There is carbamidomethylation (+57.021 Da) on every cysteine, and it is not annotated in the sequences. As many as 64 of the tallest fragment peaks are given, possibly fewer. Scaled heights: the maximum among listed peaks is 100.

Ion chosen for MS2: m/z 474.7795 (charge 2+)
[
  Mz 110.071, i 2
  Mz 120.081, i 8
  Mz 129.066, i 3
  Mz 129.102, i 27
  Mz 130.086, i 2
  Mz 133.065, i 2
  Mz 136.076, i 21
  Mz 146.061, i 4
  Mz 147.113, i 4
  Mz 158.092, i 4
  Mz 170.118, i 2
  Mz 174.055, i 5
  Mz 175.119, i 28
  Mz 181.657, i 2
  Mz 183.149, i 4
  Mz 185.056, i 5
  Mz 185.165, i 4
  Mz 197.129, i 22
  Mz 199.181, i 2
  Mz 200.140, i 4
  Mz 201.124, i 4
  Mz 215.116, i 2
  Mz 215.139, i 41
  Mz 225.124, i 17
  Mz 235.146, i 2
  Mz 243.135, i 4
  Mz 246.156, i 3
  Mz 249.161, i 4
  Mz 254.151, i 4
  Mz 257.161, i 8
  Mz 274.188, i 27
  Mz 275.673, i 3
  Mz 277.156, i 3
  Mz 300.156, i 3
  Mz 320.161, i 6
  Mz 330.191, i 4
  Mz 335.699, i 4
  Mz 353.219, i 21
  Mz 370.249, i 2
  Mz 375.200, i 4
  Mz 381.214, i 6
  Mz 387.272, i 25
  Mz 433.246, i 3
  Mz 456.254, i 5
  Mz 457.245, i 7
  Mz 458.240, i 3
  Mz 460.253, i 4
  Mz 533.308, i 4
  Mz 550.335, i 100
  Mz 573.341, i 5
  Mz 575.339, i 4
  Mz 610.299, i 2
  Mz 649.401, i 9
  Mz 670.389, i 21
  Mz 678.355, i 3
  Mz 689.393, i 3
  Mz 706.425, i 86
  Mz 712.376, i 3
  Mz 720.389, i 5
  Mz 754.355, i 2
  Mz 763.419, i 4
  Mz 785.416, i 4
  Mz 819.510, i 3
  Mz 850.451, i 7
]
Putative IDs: {"ELGVYLVR": "firm, 99%"}
PTMs: none
Chemical formula: C44H73N11O12
Theoretical neutral mass: 947.5440 Da
Error: +0.5 ppm
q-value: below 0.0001
Protein match: 3-methyl-2-oxobutanoate dehydrogenase subunit alpha (bkdA, P9WIS3)
Location: 102-109
Taxon: Mycobacterium tuberculosis
Measured neutral mass: 947.544 Da
Order not fixed by the main ion series: none
Assigned peaks: 550.34 [y4]; 706.43 [y6]; 215.14 [a2]; 175.12 [y1]; 274.19 [y2]; 387.27 [y3]; 136.08 [imm(Y)]; 225.12 [b2-H2O]; 649.40 [y5]; 257.16 [y2-NH3]; 381.21 [b4-H2O]; 320.16 [int GVY]; 158.09 [y1-NH3]; 243.14 [b2]; 249.16 [int YL-CO]; 533.31 [y4-NH3]; 277.16 [int YL]; 275.67 [y4 2+]; 300.16 [b3]; 433.25 [int LGVY]; 819.51 [y7]; 689.39 [y6-NH3]; 370.25 [y3-NH3]

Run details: Species of origin: Mycobacterium tuberculosis H37Rv. Proteins were digested with trypsin. The spectra were recorded on Orbitrap Eclipse.